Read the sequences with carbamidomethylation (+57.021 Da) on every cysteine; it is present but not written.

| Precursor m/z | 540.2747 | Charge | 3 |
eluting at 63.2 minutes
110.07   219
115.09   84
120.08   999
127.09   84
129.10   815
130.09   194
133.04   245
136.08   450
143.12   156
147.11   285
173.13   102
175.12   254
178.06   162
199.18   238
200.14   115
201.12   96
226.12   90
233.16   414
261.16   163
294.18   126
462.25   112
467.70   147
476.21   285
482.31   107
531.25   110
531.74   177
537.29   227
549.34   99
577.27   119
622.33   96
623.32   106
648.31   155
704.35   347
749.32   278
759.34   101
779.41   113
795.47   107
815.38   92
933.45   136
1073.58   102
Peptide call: CQEKPPACVALAFK (90%)
Modifications: only the fixed ones; Calculated mass: 1617.8007 Da; Error: +1.0 ppm; Explained intensity: 37%; Bond coverage: 4 of 13; From protein: 5-formyltetrahydrofolate cyclo-ligase (GEV33_011089, A0A8J6L8F7); Protein's organism: Tenebrio molitor; Order taken from the database: C1-K4, P5-V9, A10-A12
Ions assigned:
  147.11 y1
  294.18 y2
  549.34 y5
  1073.58 y10
  537.29 y10++
  129.10 y1-H2O
  130.09 y1-NH3
  133.04 a1
  120.08 immonium F

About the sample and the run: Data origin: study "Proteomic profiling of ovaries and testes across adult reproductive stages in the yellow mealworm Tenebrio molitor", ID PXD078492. Organism: Tenebrio molitor. Recorded for this sample: material: ovary; time: 1 days post-eclosion. The proteins had been digested by trypsin. Spectra were acquired by HCD fragmentation; the instrument was Q Exactive HF.